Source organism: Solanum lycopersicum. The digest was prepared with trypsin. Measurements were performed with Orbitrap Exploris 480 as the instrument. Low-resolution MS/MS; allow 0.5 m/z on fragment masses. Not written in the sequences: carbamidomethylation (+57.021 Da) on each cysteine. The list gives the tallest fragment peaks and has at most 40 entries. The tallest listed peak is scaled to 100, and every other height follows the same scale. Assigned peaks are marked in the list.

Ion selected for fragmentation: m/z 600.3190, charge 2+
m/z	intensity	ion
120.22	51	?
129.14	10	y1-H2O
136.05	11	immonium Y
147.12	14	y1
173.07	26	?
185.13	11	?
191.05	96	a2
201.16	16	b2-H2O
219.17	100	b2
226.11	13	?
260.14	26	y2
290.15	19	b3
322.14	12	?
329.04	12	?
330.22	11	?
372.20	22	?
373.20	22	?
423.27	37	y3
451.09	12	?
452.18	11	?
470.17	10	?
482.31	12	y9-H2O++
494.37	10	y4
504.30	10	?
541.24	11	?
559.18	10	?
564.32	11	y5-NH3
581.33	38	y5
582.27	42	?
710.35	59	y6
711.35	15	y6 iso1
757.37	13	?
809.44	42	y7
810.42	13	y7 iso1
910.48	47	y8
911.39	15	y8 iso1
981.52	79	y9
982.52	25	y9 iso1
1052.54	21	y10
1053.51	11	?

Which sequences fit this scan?
  FAATVESAYLK (0.99)

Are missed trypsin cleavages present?
No.

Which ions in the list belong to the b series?
b2 and b3.